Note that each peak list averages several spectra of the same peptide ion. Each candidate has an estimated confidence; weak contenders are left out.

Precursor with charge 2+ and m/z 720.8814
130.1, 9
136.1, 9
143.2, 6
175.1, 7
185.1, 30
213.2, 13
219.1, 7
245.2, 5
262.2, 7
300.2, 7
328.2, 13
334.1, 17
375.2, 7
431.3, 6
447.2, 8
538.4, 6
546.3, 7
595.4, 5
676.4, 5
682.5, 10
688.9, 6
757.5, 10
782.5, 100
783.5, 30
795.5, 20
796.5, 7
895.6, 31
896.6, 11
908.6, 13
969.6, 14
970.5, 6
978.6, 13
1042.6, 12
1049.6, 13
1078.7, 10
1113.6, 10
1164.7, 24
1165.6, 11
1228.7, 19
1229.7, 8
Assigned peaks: 175.1 = y1; 262.2 = y2; 375.2 = y3; 538.4 = y4; 782.5 = y6; 895.6 = y7; 1042.6 = y8; 1113.6 = y9; 1228.7 = y10; 213.2 = b2; 328.2 = b3; 546.3 = b5; 245.2 = y2-NH3; 185.1 = a2; 300.2 = a3; 136.1 = imm(Y); 783.5 = y6 iso1; 896.6 = y7 iso1; 1229.7 = y10 iso1
Putative peptide: VLDAM[Oxidation]LPFYLSR
Confidence: 99%
Competing matches: -
Theoretical neutral mass: 1439.7483 Da; Explained intensity: 60%; Bond coverage: 9 of 11; Order not fixed by the main ion series: V1-L2, P7-F8

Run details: Organism of origin: Zea mays. Ions fragmented via HCD. The fragment scans are low resolution (about ±0.5 m/z).